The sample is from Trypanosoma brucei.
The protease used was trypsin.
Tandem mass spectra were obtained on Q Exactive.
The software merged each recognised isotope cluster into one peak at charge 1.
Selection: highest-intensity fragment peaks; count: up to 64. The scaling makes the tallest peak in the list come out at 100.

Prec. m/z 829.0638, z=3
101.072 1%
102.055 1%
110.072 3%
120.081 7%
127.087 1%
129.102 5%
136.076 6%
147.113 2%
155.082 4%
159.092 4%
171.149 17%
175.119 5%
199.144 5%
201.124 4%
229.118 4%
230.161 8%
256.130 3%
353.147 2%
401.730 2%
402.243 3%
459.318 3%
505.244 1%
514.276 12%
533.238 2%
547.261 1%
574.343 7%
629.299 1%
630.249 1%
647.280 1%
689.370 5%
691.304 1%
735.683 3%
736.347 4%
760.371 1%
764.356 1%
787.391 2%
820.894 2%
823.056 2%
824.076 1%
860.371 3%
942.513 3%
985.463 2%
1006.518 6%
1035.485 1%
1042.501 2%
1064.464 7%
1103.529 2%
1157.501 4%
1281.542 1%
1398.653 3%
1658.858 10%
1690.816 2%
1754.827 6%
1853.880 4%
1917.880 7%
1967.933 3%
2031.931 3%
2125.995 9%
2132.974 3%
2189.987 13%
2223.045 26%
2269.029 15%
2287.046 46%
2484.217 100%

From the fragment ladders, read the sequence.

Taking the precursor at m/z 829.0638 with its charge of 3+, we get a neutral mass of 2484.170 Da.

The y ladder begins at 19.018 (water plus a proton) and is read from the C-terminus:
y1 147.113: +128.095 = K
y3 459.318: +312.205 = perhaps R + R
y4 574.343: +115.025 = D
y5 689.370: +115.027 = D
y? 1006.518: +317.148 = residues left unassigned
y? 1157.501: +150.983 = C(+47.98)
y? 1398.653: +241.152 = a gap that may be L/I + Q (this step gives no order)
y? 1754.827: +356.174 = residues left unassigned
y? 1917.880: +163.053 = Y
y? 2031.931: +114.051 = N
y? 2132.974: +101.043 = T
y? 2189.987: +57.013 = G
y? 2287.046: +97.059 = P
Difference between MH+ and the last y ion: 198.13 = perhaps V + V

Partial sequence: (198.13 Da)PGTNY(356.174 Da)(241.152 Da)C[Trioxidation](317.148 Da)DD(312.205 Da)K.

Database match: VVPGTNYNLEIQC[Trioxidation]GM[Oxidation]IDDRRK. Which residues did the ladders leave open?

The gap of 198.13 is VV, calculated 198.137.
The gap of 356.174 is NLE, calculated 356.170.
The gap of 241.152 is IQ, calculated 241.143.
The gap of 317.148 is GM[Oxidation]I, calculated 317.141.
The gap of 312.205 is RR, calculated 312.202.
The peptide's calculated mass is 2484.174 Da.

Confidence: very likely
Fragment assignments: imm Q = 101.072; imm E = 102.055; y1-18 = 129.102; imm Y = 136.076; y1 = 147.113; a2 = 171.149; b2 = 199.144; y3(2+) = 230.161; internal PGT = 256.130; y6(2+) = 401.730; y3 = 459.318; internal NYNL = 505.244; internal PGTNY = 533.238; y4 = 574.343; internal PGTNYN = 647.280; y5 = 689.370; y11-17(2+) = 691.304; y12(2+) = 764.356; y13(2+) = 820.894; prec-18(3+) = 823.056; y8-64 = 942.513; y8 = 1006.518; y9 = 1157.501; y11 = 1398.653; y14-64 = 1690.816; y14 = 1754.827; y15-64 = 1853.880; y15 = 1917.880; y16-64 = 1967.933; y16 = 2031.931; y18-64 = 2125.995; y17 = 2132.974; y18 = 2189.987; y19-64 = 2223.045; y19-18 = 2269.029; y19 = 2287.046